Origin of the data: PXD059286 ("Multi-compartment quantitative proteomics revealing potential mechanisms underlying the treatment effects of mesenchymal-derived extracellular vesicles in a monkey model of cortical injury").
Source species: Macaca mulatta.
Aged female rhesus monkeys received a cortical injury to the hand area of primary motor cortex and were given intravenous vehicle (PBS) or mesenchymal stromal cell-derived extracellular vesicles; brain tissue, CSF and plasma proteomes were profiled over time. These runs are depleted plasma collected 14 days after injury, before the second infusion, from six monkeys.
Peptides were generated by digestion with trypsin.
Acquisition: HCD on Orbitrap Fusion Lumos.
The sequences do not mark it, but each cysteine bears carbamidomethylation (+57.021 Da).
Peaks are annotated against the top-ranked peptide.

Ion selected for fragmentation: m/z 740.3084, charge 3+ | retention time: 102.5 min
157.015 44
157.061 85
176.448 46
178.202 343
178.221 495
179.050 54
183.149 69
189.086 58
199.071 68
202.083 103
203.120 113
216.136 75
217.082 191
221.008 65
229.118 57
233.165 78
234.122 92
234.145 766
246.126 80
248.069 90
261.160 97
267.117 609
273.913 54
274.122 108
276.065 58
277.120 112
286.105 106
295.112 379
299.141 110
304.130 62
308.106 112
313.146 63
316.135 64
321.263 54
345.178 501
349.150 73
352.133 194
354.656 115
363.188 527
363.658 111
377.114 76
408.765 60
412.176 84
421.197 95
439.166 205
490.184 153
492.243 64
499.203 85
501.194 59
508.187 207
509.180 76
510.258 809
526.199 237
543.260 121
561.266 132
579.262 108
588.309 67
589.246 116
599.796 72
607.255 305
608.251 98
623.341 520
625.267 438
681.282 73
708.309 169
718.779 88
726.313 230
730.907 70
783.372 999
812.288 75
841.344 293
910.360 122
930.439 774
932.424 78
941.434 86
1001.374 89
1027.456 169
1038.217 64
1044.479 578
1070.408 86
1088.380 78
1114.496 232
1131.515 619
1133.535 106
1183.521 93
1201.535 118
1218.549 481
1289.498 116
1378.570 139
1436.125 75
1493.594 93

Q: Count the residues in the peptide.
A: Length: 19 residues.

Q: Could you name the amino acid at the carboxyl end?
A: It is lysine (K).

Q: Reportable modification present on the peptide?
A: Yes, report oxidation on M1.

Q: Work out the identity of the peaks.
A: {"y2+": 234.145, "y3+": 363.188, "y4+": 510.258, "y5+": 623.341, "y6+": 783.372, "y7+": 930.439, "y8+": 1044.479, "y9+": 1131.515, "y10+": 1218.549, "y11+": 1378.570, "y12+": 1493.594, "b2+": 295.112, "b3+": 352.133, "b4+": 439.166, "b5+": 526.199, "b6+": 625.267, "b7+": 726.313, "b8+": 841.344, "b9+": 1001.374, "y2-H2O+": 216.136, "y3-H2O+": 345.178, "y4-H2O+": 492.243, "y8-NH3+": 1027.456, "y9-NH3+": 1114.496, "y11-NH3++": 681.282, "b5-H2O+": 508.187, "b6-CH4SO+": 561.266, "b6-H2O+": 607.255, "b7-H2O+": 708.309, "a2+": 267.117, "int. TD-CO": 189.086, "int. TD-H2O": 199.071, "int. SN": 202.083, "int. TD": 217.082, "int. LF-CO": 233.165, "int. CL-CO": 246.126, "int. CS": 248.069, "int. LF": 261.160, "int. CL": 274.122, "int. DC": 276.065, "int. FE": 277.120, "int. FC": 308.106, "int. SNF": 349.150, "int. TDC": 377.114, "int. SNFC": 509.180}

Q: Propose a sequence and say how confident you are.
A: M(ox)FGSSVTDCSSNFCLFESK 0.99

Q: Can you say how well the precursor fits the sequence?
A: Calc. m/z 740.3078, error +0.8 ppm.

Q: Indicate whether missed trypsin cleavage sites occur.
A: No site was missed.